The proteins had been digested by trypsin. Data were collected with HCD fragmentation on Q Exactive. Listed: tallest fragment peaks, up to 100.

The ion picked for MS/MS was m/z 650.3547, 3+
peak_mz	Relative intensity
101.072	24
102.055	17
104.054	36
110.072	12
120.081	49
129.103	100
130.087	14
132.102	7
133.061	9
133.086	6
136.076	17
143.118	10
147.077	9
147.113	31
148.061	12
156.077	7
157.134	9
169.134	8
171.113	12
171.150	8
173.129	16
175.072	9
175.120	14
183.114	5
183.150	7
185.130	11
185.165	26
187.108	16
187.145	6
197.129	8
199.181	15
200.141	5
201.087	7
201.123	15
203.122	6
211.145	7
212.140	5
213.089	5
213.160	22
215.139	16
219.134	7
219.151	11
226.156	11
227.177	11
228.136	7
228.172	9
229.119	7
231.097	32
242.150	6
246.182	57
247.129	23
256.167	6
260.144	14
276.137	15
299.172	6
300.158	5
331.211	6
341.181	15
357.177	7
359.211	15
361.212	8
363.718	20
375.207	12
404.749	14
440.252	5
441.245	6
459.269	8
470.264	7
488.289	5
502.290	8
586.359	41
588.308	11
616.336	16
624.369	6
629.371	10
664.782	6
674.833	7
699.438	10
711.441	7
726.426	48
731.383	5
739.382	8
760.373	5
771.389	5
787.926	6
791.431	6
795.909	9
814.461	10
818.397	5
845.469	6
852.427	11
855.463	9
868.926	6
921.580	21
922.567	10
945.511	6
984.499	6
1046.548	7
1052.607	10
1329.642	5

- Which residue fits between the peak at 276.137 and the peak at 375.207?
  Between the peaks lies a gap of 99.070, matching valine (V), for which the residue mass is 99.068.

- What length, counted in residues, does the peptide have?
  The peptide has 17 residues.

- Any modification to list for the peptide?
  The answer is yes: oxidation on M1.

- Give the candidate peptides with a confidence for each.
  M(ox)KVILSSQTMDIPKDVK (prob. 99%)

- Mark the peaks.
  {"imm(Q)": 101.072, "imm(M)": 104.054, "y1-H2O+": 129.103, "y1-NH3+": 130.087, "y1+": 147.113, "b2-CH4SO+": 212.140, "y2-H2O+": 228.172, "y2+": 246.182, "b2+": 276.137, "internal-PKD": 341.181, "y3+": 361.212, "b3+": 375.207, "internal-PKDV": 440.252, "b4+": 488.289, "y5+": 586.359, "y12++": 674.833, "y6+": 699.438, "b7-CH4SO+": 711.441, "y13++": 731.383, "y14++": 787.926, "y7+": 814.461, "b15++": 852.427, "y8+": 945.511, "y9+": 1046.548}

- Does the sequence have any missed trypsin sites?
  Yes, 2: after K2 and K14.

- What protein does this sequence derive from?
  Large ribosomal subunit protein uL6 alpha-beta domain-containing protein (AXG93_1913s1940, A0A176WLA8), residues 1 to 17.